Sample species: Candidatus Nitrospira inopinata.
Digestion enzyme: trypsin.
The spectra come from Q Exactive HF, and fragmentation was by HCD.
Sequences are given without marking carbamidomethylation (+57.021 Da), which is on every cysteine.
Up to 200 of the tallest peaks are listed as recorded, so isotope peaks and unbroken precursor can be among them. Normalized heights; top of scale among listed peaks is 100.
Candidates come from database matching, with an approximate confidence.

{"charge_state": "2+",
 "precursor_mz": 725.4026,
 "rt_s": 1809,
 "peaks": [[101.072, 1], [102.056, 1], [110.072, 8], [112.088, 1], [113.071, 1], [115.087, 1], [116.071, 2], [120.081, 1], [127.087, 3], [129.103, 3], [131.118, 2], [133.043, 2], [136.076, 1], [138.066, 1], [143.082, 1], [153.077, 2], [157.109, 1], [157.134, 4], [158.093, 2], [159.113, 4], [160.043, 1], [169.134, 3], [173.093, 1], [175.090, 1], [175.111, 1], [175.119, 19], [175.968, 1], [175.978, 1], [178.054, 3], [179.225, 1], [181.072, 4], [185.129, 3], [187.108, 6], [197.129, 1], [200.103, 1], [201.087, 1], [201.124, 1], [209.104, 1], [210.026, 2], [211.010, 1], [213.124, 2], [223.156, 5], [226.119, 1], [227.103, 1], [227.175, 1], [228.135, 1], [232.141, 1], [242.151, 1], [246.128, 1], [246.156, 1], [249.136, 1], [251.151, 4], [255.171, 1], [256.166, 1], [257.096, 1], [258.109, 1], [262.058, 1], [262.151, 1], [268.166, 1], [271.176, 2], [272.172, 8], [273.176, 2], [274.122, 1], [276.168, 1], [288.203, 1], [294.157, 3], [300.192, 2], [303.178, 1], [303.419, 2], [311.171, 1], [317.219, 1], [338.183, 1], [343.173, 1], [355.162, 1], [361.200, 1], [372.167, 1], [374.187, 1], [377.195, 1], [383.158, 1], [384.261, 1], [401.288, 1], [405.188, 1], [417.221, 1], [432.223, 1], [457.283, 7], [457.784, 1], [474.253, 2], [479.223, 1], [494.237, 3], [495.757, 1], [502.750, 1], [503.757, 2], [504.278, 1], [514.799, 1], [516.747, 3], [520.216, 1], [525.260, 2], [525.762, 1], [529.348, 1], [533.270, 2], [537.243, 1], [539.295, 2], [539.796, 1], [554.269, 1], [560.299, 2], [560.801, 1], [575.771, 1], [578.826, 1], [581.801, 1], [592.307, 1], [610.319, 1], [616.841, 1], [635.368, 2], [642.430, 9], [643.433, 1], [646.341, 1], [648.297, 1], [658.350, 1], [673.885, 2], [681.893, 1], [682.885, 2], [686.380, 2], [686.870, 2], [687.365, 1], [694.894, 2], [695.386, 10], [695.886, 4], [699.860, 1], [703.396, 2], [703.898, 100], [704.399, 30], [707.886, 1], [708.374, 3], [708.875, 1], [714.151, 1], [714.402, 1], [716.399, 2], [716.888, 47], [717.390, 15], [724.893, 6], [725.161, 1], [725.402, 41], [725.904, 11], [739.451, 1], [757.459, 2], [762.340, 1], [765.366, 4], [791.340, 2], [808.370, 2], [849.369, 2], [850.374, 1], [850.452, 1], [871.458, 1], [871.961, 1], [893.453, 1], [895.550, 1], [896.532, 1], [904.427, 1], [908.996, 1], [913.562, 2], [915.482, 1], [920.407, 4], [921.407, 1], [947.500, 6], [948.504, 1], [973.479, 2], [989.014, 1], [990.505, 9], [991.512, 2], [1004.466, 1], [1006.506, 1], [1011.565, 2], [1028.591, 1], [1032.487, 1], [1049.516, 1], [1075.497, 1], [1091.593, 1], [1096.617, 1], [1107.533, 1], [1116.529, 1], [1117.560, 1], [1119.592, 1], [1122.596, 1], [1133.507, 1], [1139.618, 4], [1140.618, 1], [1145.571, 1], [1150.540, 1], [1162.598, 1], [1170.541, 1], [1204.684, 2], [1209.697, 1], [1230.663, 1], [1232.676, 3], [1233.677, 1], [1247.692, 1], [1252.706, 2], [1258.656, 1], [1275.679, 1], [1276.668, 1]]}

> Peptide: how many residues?
The peptide has 11 residues.

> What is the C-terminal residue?
Arginine, written R.

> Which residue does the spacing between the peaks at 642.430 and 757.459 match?
Spacing 115.029 -> aspartate (D), residue mass 115.027.

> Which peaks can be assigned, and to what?
y1 175.12
y2 288.20
y3 401.29
y4 529.35
y5 642.43
y6 757.46
y7 913.56
y7²⁺ 457.28
y8 1028.59
y8²⁺ 514.80
y9²⁺ 578.83
y10²⁺ 635.37
b1 181.07
b2 294.16
b4 537.24
b6 808.37
b8 1049.52
b8²⁺ 525.26
b9 1162.60
b9²⁺ 581.80
b10 1275.68
y1-H2O 157.11
y1-NH3 158.09
y2-NH3 271.18
y3-NH3 384.26
y6-H2O 739.45
y7-H2O 895.55
y7-NH3 896.53
y8-NH3 1011.57
y9-NH3 1139.62
y10-NH3 1252.71
b3-NH3 405.19
b4-NH3 520.22
b6-NH3 791.34
b7-NH3 904.43
b8-NH3 1032.49
b8-NH3²⁺ 516.75
b9-NH3 1145.57
b10-NH3 1258.66
a1 153.08
a10 1247.69
p-H2O²⁺ 716.40
p-NH3²⁺ 716.89
p²⁺ 725.40
Q immonium 101.07
H immonium 110.07
R-NH3 immonium 112.09
y7²⁺ iso1 457.78
b8²⁺ iso1 525.76
y5 iso1 643.43
p-NH3²⁺ iso1 717.39
p²⁺ iso1 725.90
y9-NH3 iso1 1140.62

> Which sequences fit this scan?
1) (+43.01)-HIQDRDLQLLR (prob. 0.90)

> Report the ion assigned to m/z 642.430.
m/z 642.430 corresponds to y5, i.e. the last 5 residues (LQLLR), charge 1+.